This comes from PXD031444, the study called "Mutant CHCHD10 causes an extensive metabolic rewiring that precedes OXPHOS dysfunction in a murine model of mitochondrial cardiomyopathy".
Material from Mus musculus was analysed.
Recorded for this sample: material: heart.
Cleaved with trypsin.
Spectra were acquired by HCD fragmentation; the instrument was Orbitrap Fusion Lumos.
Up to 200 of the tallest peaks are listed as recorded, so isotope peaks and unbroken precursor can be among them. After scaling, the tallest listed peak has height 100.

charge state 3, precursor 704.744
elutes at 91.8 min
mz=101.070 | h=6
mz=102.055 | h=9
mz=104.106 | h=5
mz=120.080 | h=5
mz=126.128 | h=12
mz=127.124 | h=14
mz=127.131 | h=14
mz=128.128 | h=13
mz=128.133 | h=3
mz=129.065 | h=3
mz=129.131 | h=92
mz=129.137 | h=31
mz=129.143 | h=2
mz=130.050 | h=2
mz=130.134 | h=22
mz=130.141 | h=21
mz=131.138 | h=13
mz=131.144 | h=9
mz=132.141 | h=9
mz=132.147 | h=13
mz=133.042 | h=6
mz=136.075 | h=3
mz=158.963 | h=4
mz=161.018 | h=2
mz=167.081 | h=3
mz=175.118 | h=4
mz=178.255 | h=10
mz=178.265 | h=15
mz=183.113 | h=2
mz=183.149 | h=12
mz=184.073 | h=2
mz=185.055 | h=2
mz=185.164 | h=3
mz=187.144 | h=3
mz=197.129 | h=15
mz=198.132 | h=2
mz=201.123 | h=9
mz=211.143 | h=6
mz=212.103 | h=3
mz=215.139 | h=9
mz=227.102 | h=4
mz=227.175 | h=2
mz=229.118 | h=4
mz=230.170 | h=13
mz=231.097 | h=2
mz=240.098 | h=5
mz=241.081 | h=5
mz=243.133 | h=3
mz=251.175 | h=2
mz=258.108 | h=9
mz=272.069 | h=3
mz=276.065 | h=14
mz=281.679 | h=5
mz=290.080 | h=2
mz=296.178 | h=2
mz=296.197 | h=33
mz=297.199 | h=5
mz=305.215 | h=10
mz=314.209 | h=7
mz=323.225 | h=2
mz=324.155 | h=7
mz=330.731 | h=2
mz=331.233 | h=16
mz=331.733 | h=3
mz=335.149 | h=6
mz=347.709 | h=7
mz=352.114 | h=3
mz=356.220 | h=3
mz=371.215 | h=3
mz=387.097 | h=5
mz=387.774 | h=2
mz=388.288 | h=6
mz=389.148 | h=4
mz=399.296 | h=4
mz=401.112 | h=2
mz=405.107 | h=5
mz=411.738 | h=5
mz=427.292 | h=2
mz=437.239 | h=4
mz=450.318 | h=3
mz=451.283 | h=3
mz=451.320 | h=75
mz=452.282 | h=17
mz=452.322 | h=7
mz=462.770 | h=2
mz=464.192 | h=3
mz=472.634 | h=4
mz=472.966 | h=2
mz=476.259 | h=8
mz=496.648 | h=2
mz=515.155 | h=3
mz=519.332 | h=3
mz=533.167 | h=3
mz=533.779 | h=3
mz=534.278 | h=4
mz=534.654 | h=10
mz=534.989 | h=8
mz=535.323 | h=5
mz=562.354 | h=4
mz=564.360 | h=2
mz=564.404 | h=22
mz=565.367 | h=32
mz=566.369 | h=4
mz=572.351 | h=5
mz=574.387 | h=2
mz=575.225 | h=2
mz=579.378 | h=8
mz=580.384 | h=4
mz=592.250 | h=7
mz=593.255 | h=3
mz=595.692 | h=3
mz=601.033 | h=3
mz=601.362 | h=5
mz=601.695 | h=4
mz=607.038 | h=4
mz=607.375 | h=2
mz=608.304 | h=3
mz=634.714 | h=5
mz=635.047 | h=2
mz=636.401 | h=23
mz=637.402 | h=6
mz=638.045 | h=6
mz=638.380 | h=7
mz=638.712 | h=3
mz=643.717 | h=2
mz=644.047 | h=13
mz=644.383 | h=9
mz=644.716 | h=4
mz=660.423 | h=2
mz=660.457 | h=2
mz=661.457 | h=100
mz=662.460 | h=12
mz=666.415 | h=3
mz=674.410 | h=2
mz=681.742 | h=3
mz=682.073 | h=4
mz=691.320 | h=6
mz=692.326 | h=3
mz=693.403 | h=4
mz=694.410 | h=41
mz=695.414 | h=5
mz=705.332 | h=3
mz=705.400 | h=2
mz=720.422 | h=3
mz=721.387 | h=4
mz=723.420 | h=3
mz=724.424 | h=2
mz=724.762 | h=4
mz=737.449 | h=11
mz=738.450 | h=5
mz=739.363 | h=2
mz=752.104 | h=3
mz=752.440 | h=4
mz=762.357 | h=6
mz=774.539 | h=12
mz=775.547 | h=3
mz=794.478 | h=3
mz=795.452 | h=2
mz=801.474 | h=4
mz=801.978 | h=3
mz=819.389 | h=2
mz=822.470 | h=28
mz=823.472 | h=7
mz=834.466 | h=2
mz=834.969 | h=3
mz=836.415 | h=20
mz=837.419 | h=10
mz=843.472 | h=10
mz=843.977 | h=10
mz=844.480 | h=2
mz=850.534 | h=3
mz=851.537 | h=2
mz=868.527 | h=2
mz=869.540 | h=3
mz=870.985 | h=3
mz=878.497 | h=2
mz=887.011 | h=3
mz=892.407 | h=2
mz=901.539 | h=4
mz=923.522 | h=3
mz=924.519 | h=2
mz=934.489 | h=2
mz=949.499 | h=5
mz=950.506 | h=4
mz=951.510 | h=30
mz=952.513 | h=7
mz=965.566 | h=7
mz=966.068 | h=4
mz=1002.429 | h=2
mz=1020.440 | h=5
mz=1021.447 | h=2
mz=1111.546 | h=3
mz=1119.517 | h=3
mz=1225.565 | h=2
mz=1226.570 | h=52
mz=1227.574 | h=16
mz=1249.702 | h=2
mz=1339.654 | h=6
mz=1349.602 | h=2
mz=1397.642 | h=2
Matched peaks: 451.320 [y1 +K(tmtpro)] | 579.378 [y2 +Q] | 636.401 [y3 +G] | 737.449 [y4 +T] | 850.534 [y5 +L] | 965.566 [y6 +D] | 1249.702 [y9 +GNL] | 843.472 [y13(2+)] | 215.139 [b2 +LT] | 314.209 [b3 +V] | 427.292 [b4 +L] | 562.354 [y2-NH3] | 281.679 [y2-NH3(2+)] | 720.422 [y4-NH3] | 834.466 [y13-H2O(2+)] | 834.969 [y13-NH3(2+)] | 197.129 [b2-H2O] | 296.197 [b3-H2O] | 187.144 [a2] | 399.296 [a4] | 324.155 [internal-PPE] | 437.239 [internal-LPPE] | 608.304 [internal-PPELGN] | 101.070 [Q immonium] | 102.055 [E immonium] | 305.215 [cleaved tag] | 126.128 [reporter ion] | 127.124 [reporter ion] | 127.131 [reporter ion] | 128.128 [reporter ion] | 128.133 [reporter ion] | 129.131 [reporter ion] | 129.137 [reporter ion] | 129.143 [reporter ion] | 130.134 [reporter ion] | 130.141 [reporter ion] | 131.138 [reporter ion] | 131.144 [reporter ion] | 132.141 [reporter ion] | 132.147 [reporter ion] | 198.132 [b2-H2O iso1] | 297.199 [b3-H2O iso1] | 452.322 [y1 iso1] | 580.384 [y2 iso1] | 637.402 [y3 iso1] | 738.450 [y4 iso1] | 843.977 [y13(2+) iso1] | 844.480 [y13(2+) iso2] | 851.537 [y5 iso1]
Peptide call: LTVLPPELGNLDLTGQK(tmtpro)
Conf.: 99%
PTMs: a TMTpro tag on K17
Formula: C89[13C]7H163N21[15N]2O29
Source protein: Ras suppressor protein 1 (Rsu1, Q01730)
Protein positions: 192-208
Neutral mass: 2111.210 Da
Residues whose order the peaks leave open: L1-T2, P5-L8, G9-L11